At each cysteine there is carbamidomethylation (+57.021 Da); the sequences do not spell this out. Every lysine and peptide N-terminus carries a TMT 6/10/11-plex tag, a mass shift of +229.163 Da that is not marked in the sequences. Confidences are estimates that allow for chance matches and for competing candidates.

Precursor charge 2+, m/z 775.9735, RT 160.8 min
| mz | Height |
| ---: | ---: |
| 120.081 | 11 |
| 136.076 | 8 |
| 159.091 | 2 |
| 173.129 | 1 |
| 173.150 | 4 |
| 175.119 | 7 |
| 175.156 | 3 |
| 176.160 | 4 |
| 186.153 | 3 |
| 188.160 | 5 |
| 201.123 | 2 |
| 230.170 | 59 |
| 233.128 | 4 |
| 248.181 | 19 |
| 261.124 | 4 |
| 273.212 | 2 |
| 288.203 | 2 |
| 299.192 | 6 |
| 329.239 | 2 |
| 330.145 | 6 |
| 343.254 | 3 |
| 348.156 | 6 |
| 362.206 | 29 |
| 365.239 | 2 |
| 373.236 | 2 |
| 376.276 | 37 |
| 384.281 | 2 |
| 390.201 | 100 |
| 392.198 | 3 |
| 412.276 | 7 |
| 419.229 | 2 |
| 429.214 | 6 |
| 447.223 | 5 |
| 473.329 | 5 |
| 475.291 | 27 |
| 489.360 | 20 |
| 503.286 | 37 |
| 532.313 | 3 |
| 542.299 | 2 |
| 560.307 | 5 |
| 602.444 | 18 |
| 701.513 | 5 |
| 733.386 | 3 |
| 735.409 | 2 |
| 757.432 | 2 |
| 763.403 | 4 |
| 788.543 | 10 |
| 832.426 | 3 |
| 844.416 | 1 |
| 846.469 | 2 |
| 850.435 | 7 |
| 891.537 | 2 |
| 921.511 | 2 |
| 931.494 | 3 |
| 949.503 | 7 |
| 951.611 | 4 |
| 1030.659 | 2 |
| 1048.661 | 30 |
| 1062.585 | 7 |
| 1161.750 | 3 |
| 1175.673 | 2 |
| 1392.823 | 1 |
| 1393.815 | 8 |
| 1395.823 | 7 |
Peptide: CIPYSVLLK (secure)
Modified residues: only the fixed ones
Calculated mass: 1549.9308 Da
Error: +1.1 ppm
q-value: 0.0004
Source protein: COP9 signalosome complex subunit 7b (COPS7B, Q9H9Q2)
Protein's organism: Homo sapiens
Residues the ladder does not order: none
Ion assignments:
* 376.276 = y1
* 489.360 = y2
* 602.444 = y3
* 701.513 = y4
* 788.543 = y5
* 951.611 = y6
* 1048.661 = y7
* 1161.750 = y8
* 390.201 = b1
* 503.286 = b2
* 763.403 = b4
* 850.435 = b5
* 949.503 = b6
* 1062.585 = b7
* 1175.673 = b8
* 1030.659 = y7-H2O
* 832.426 = b5-H2O
* 931.494 = b6-H2O
* 362.206 = a1
* 475.291 = a2
* 735.409 = a4
* 921.511 = a6
* 233.128 = PY-CO internal
* 261.124 = PY internal
* 330.145 = PYS-H2O internal
* 348.156 = PYS internal
* 447.223 = PYSV internal
* 560.307 = PYSVL internal
* 136.076 = imm Y
* 230.170 = intact tag

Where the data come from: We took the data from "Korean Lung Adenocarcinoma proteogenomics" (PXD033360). Material from Homo sapiens was analysed. Cleaved with trypsin. For these measurements the instrument was Q Exactive and fragmentation was done by HCD.